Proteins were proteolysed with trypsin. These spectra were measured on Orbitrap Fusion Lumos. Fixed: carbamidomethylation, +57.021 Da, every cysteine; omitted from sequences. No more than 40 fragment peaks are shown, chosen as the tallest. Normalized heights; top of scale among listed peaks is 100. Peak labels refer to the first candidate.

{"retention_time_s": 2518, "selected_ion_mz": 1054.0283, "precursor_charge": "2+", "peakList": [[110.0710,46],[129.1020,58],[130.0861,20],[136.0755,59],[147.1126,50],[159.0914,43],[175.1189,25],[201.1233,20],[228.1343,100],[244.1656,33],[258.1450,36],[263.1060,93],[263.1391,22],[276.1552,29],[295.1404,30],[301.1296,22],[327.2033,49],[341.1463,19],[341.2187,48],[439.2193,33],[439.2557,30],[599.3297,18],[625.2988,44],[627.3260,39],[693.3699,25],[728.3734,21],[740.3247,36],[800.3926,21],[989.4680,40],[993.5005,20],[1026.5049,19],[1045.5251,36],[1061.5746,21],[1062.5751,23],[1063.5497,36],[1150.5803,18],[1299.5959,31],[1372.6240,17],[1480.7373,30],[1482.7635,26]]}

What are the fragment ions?
| m/z | ion |
|---|---|
| 147.1126 | y(1) |
| 276.1552 | y(2) |
| 439.2193 | y(3) |
| 625.2988 | y(4) |
| 740.3247 | y(5) |
| 1063.5497 | y(8) |
| 1150.5803 | y(9) |
| 1480.7373 | y(12) |
| 228.1343 | b(2) |
| 327.2033 | b(3) |
| 627.3260 | b(5) |
| 728.3734 | b(6) |
| 1482.7635 | b(13) |
| 129.1020 | y(1)-H2O |
| 130.0861 | y(1)-NH3 |
| 258.1450 | y(2)-H2O |
| 800.3926 | y(13)-H2O 2+ |
| 1026.5049 | b(9)-H2O |
| 599.3297 | a(5) |
| 1045.5251 | prec-NH3 2+ |
| 263.1391 | internal VY |
| 301.1296 | internal YH |
| 439.2557 | internal PLID |
| 110.0710 | H immonium |
| 136.0755 | Y immonium |
| 159.0914 | W immonium |

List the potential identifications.
LNVYHTQTSPLIDWYEK (99%)

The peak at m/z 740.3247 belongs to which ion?
The peak at m/z 740.3247 is assigned to y(5), which represents the last 5 residues (DWYEK), charge 1+.

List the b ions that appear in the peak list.
b2, b3, b5, b6 and b13.

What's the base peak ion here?
m/z: 228.1343 | Ion: b(2) | Description: the first 2 residues (LN), charge 1+

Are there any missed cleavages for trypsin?
Count: 0.